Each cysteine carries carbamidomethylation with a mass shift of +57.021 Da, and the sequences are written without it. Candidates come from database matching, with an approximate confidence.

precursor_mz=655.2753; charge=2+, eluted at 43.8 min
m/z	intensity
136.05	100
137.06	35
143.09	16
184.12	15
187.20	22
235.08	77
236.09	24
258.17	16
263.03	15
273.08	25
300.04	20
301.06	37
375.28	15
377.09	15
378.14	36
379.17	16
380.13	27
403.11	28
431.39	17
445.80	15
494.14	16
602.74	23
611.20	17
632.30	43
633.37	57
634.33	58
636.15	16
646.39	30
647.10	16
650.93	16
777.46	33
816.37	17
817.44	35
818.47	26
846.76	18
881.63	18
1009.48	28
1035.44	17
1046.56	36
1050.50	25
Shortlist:
1. QMCICADFEK[Label:13C(6)15N(2)] (0.55)
2. something else (0.45)
Neutral mass: 1308.536 Da
Annotated peaks: 403.11 [b3-NH3] | 431.39 [y3] | 445.80 [y7 2+] | 646.39 [precursor-H2O 2+] | 647.10 [precursor-NH3 2+] | 777.46 [y6] | 1009.48 [b8-NH3] | 1050.50 [y8]

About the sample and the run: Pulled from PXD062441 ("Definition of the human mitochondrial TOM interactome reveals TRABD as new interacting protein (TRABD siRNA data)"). Source organism: Homo sapiens. Sample details: strain: HEK293 Flp-In T-REx; material: whole cell lysate; medium: SILAC DMEM high glucose with 10% dialyzed FBS; time: 72 h after siRNA transfection; silac mix: TRABD siRNA versus non-targeting siRNA. Proteins were subjected to digestion with trypsin. The peptide ions were fragmented by HCD; the mass spectrometer was Orbitrap Ascend. MS2 resolution: low (0.5 m/z tolerance).